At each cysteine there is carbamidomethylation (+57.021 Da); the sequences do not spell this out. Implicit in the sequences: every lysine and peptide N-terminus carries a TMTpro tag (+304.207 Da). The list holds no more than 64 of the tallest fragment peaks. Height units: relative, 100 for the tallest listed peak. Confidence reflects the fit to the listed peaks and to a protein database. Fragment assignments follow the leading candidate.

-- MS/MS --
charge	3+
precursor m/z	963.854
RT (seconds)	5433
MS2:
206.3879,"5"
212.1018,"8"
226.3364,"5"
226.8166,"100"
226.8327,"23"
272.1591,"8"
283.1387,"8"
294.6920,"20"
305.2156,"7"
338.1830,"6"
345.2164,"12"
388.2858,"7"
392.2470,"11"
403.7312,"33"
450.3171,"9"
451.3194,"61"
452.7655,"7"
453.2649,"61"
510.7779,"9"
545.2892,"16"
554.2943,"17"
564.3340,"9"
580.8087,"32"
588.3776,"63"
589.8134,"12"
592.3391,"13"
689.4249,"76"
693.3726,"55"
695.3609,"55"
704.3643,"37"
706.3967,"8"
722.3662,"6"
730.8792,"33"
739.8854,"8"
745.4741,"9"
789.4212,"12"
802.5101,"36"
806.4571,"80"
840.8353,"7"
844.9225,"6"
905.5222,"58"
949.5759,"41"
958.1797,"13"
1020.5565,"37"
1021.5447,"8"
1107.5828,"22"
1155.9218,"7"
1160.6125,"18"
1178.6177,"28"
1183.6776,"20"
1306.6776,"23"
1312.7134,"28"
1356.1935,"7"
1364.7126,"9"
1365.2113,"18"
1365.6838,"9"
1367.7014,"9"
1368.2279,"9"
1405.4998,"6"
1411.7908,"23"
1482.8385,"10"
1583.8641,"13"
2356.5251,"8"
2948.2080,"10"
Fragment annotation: 272.1591 is TAV internal, 294.6920 is y2++, 305.2156 is cleaved tag, 345.2164 is y3++, 392.2470 is b1, 451.3194 is y1, 564.3340 is b3, 588.3776 is y2, 592.3391 is y7++, 689.4249 is y3, 693.3726 is b4, 706.3967 is y9++, 802.5101 is y4, 806.4571 is b5, 905.5222 is b6, 949.5759 is y5, 958.1797 is parent-NH3+++, 1020.5565 is b7, 1107.5828 is b8, 1160.6125 is b9-H2O, 1178.6177 is b9, 1183.6776 is y7, 1306.6776 is b10, 1312.7134 is y8, 1411.7908 is y9, 1583.8641 is y11
Suggested sequence: SATQ[Deamidated]LVDSAQTAVEYAFLTHK (0.99)
Modifications: deamidation on Q4 | Theoretical neutral mass: 2888.5417 Da | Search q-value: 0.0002 | Species: Bdellovibrio bacteriovorus | Observed mass: 2888.540 Da

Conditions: The protein sample was treated with trypsin for digestion. Acquired on Orbitrap Fusion Lumos.